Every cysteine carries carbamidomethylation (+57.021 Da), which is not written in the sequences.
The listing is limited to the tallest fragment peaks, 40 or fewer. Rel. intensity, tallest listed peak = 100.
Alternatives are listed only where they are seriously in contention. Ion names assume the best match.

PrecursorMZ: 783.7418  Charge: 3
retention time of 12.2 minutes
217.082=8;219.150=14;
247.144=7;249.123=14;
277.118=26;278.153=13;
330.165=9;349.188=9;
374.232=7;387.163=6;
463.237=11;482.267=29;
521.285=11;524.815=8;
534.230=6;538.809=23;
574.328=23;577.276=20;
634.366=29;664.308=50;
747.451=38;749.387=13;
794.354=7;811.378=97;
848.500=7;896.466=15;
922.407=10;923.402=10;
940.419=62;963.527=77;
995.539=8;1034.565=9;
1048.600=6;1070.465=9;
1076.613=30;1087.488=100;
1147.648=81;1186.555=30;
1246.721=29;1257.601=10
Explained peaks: internal-TD (217.082) | internal-VF-CO (219.150) | internal-VF (247.144) | internal-FE-CO (249.123) | internal-FE (277.118) | internal-ITD (330.165) | b7++ (374.232) | internal-SNNA (387.163) | b9++ (482.267) | b5+ (521.285) | b10++ (538.809) | b11++ (574.328) | b6+ (634.366) | b7+ (747.451) | b8+ (848.500) | b9+ (963.527) | b10+ (1076.613) | b11+ (1147.648) | b12+ (1246.721)
Sequences that fit:
1. GVVHQLITDLAVFEFSNNAM(+15.99)K 90%
Mods: oxidation on M20
Molecular formula: C105H165N27O32S
Protein: Succinyl-CoA:3-ketoacid coenzyme A transferase subunit B (scoB, P56007)
Protein's organism: Helicobacter pylori
Neutral mass: 2348.204 Da
Residues whose order the peaks leave open: G1-Q5, F13-K21

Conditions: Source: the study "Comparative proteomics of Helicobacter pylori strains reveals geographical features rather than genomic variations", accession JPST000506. Conditions of this sample: organism: Helicobacter pylori. Protein cleavage by trypsin.